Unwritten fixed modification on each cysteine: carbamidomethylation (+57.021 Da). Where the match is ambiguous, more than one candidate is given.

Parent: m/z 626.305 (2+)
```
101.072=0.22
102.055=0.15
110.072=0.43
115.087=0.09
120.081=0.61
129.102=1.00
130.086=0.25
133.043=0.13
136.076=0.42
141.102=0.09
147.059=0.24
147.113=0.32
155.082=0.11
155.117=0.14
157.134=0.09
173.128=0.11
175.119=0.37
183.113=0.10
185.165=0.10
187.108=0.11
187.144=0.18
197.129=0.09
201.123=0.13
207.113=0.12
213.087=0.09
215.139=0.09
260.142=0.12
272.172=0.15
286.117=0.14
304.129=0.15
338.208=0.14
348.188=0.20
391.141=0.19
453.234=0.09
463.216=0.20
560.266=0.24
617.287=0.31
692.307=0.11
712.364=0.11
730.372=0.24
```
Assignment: FTCIIGPN(+0.98)GSGK
Assignment confidence: 99%
Alternative assignments: none
Chemical formula: C54H86N14O18S
Monoisotopic mass: 1250.5965 Da
Source protein: Structural maintenance of chromosomes protein 1B (SMC1B, Q8NDV3)
Precursor neutral mass: 1250.595 Da
Fragment annotation:
m/z 120.081: F immonium
m/z 129.102: y_1-H2O
m/z 130.086: y_1-NH3
m/z 133.043: C(cam) immonium
m/z 147.113: y_1
m/z 187.108: y_2-NH3
m/z 348.188: y_4
m/z 391.141: b_3-H2O
m/z 463.216: y_5
m/z 560.266: y_6
m/z 617.287: y_7
m/z 712.364: y_8-H2O
m/z 730.372: y_8

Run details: Species: Homo sapiens. Recorded for this sample: strain: ZR-75-1; material: cultured breast cancer cells; health: breast carcinoma cell line; method: label-free LC-MS/MS, Q Exactive. The peptides result from digestion with trypsin. Fragmented using HCD.